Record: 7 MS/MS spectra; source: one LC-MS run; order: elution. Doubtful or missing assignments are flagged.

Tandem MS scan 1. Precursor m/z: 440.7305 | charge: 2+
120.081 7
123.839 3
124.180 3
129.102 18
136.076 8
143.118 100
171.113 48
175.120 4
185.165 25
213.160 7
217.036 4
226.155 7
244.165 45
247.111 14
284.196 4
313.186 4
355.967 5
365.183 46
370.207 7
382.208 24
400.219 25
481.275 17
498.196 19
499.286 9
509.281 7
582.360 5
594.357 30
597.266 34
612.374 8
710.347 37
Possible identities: {"AVIVSS(ph)PK": "more likely than not", "AVIVS(ph)SPK": "less likely"}
Source protein: Zinc finger protein 638 (ZNF638, Q14966)
What each peak is, assuming the first: 143.118 [a(2)]; 171.113 [b(2)]; 244.165 [y(2)]; 710.347 [y(6)]; 597.266 [y(5)]; 185.165 [int VI-CO]; 400.219 [y(4)-H3PO4]; 498.196 [y(4)]; 129.102 [y(1)-H2O]; 499.286 [y(5)-H3PO4]; 612.374 [y(6)-H3PO4]; 226.155 [y(2)-H2O]; 213.160 [int VI]; 284.196 [b(3)]; 313.186 [y(3)-H3PO4]

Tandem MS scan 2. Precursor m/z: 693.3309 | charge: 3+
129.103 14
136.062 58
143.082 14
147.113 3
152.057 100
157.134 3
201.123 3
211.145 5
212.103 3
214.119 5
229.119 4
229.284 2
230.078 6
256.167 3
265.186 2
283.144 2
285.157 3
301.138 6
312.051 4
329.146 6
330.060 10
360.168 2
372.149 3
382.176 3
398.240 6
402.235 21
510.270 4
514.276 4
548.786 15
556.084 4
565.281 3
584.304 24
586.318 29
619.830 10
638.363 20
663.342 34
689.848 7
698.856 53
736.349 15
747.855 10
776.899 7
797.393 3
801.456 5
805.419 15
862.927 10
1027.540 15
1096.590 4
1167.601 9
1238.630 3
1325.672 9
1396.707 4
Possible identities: {"AALDGGVASAAS(ph)PESKPSPGTK": "almost certain"}
Modified residues: phosphorylation on S12 | Molecular formula: C84H141N24O35P | Calculated mass: 2076.9729 Da | Error: -1.0 ppm | Cleavages seen: 9 of 21 | Source protein: Beta/gamma crystallin domain-containing protein 1 (CRYBG1, Q9Y4K1)
What each peak is: 698.856 [y(15)-H3PO4(2+)]; 663.342 [y(14)-H3PO4(2+)]; 586.318 [y(6)]; 584.304 [b(7)]; 402.235 [y(4)]; 1027.540 [y(10)]; 805.419 [y(18)-H3PO4(2+)]; 548.786 [y(11)-H3PO4(2+)]; 129.103 [y(1)-H2O]; 143.082 [b(2)]; 862.927 [y(19)-H3PO4(2+)]; 747.855 [y(15)(2+)]; 619.830 [y(13)-H3PO4(2+)]; 1325.672 [y(14)-H3PO4]; 1167.601 [y(12)-H3PO4]; 776.899 [y(17)-H3PO4(2+)]; 230.078 [int DGG]; 329.146 [int DGGV]; 801.456 [y(8)]; 214.119 [int GGV]; 1396.707 [y(15)-H3PO4]; 229.119 [int LD]; 514.276 [y(10)(2+)]; 1238.630 [y(13)-H3PO4]; 285.157 [int GGVA]; 147.113 [y(1)]; 256.167 [b(3)]; 201.123 [int LD-CO]; 797.393 [y(16)(2+)]

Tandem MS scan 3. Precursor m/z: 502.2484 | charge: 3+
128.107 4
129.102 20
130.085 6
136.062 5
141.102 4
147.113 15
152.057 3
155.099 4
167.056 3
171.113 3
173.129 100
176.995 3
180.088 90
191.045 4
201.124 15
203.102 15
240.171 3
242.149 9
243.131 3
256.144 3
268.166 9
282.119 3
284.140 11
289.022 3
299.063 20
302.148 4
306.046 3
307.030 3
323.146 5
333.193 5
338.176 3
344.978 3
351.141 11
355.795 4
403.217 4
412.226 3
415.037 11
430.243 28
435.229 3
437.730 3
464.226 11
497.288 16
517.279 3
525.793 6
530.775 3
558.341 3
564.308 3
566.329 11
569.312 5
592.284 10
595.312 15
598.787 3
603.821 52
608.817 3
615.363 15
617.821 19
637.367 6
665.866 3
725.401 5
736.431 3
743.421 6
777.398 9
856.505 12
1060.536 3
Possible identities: {"SLS(ph)SGHLQGKPWK": "highly likely"}
Modified residues: phosphorylation on S3 | Molecular formula: C64H102N19O21P | Calculated mass: 1503.7235 Da | Error: -0.1 ppm | Cleavages seen: 11 of 12 | Source protein: Centrosomal protein of 41 kDa (CEP41, Q9BYV8)
What each peak is: 173.129 [a(2)]; 603.821 [y(11)-H3PO4(2+)]; 430.243 [y(3)]; 129.102 [y(1)-H2O]; 497.288 [y(8)(2+)]; 147.113 [y(1)]; 615.363 [y(5)]; 201.124 [b(2)]; 856.505 [y(7)]; 284.140 [int PW]; 242.149 [int LQ]; 130.085 [y(1)-NH3]; 743.421 [y(6)]; 525.793 [y(9)(2+)]; 333.193 [y(2)]; 569.312 [y(10)(2+)]; 282.119 [int SGH]; 256.144 [int PW-CO]; 517.279 [y(9)-NH3(2+)]; 558.341 [y(4)]

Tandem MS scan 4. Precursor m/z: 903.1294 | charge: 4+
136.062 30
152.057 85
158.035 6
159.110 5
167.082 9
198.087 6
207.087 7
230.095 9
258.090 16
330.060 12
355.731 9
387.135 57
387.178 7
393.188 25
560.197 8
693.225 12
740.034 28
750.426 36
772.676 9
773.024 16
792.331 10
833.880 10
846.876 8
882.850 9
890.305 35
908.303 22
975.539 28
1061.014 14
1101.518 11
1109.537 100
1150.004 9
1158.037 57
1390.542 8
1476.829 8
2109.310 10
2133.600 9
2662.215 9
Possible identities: {"HS(ph)SVSDSQPC(cam)EPPSVGTEYSQGAS(ph)PQPQHQLK": "about even", "HSS(ph)VSDSQPC(cam)EPPSVGTEYSQGAS(ph)PQPQHQLK": "less likely", "HSSVS(ph)DSQPC(cam)EPPSVGTEYSQGAS(ph)PQPQHQLK": "less likely", "HS(ph)SVSDSQPC(cam)EPPSVGTEYS(ph)QGASPQPQHQLK": "less likely"}
What each peak is, assuming the first: 1109.537 [y(21)-H3PO4(2+)]; 387.135 [int PC(cam)E]; 750.426 [y(6)]; 890.305 [b(8)-H2O]; 975.539 [y(8)]; 393.188 [b(4)-H3PO4]; 908.303 [b(8)]; 258.090 [int PC(cam)]; 1061.014 [y(20)-H3PO4(2+)]; 693.225 [b(6)]; 1101.518 [y(20)-NH3(2+)]; 230.095 [int PC(cam)-CO]; 1150.004 [b(22)-H3PO4(2+)]; 1390.542 [b(13)-H3PO4]; 560.197 [b(5)-H2O]; 207.087 [b(2)-H3PO4]

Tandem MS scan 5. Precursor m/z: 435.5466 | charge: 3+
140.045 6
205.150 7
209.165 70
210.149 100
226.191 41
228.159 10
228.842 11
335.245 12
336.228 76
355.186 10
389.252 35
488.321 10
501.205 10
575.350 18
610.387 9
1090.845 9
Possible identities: {"ASSFS(ph)GISVLTR": "less likely", "ASS(ph)FSGISVLTR": "less likely", "AS(ph)SFSGISVLTR": "less likely"}
Source protein: R3H domain-containing protein 1 (R3HDM1, Q15032)
What each peak is, assuming the first: 389.252 [y(3)]; 575.350 [y(5)]; 488.321 [y(4)]

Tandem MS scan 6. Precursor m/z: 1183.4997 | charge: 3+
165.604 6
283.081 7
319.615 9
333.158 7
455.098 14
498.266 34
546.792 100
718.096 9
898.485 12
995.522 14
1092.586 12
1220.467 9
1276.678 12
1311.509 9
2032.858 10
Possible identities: {"(pyro)-QVLLKPQVS(ph)EDDDDS(ph)DTDEPSPPPASGAATPAR": "less likely", "(pyro)-QVLLKPQVS(ph)EDDDDSDT(ph)DEPSPPPASGAATPAR": "less likely", "(pyro)-QVLLKPQVSEDDDDS(ph)DT(ph)DEPSPPPASGAATPAR": "less likely", "(pyro)-QVLLKPQVS(ph)EDDDDSDTDEPS(ph)PPPASGAATPAR": "less likely"}
What each peak is, assuming the first: 546.792 [y(12)(2+)]; 498.266 [y(11)(2+)]; 995.522 [y(11)]; 1276.678 [y(14)]; 1092.586 [y(12)]; 898.485 [y(10)]; 1220.467 [b(21)-NH3(2+)]

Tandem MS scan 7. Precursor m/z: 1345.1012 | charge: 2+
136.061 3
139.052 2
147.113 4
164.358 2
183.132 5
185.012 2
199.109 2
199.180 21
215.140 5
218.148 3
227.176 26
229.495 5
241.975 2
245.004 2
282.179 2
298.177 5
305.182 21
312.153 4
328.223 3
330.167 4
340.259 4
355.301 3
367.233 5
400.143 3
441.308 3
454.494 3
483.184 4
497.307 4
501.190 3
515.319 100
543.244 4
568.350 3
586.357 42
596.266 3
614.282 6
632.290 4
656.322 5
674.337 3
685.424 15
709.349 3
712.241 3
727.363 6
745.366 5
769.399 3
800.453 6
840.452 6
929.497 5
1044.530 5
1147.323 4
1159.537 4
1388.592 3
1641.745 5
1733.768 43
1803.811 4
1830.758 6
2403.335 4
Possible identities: {"LILTDSGSAPTFC(cam)S(ph)DDEDVAPLSAK": "more likely than not", "LILTDSGSAPT(ph)FC(cam)SDDEDVAPLSAK": "less likely"}
Source protein: Protein FAM193A (FAM193A, P78312)
What each peak is, assuming the first: 515.319 [y(5)]; 1733.768 [y(16)-H3PO4]; 586.357 [y(6)]; 227.176 [b(2)]; 199.180 [a(2)]; 305.182 [y(3)]; 685.424 [y(7)]; 800.453 [y(8)]; 840.452 [b(9)-H2O]; 298.177 [int PLS]; 215.140 [int LT]; 1044.530 [y(10)]; 929.497 [y(9)]; 497.307 [y(5)-H2O]; 340.259 [b(3)]; 312.153 [int LTD-H2O]; 330.167 [int LTD]; 1159.537 [y(11)]; 147.113 [y(1)]; 568.350 [y(6)-H2O]; 1388.592 [y(13)-H3PO4]; 218.148 [y(2)]; 441.308 [b(4)]; 328.223 [int ILT]; 282.179 [int APL]; 199.109 [int PT]

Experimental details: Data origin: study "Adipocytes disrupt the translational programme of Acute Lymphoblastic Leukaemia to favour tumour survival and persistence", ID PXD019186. The biological material was derived from Homo sapiens. Sample conditions: strain: Nalm-6; material: leukaemia cells isolated from co-culture; health: acute lymphoblastic leukaemia; medium: RPMI 1640 with 10% FBS; extract: phosphopeptides (TiO2 enrichment). Proteolytic enzyme: trypsin. What were the spectra measured on? Q Exactive.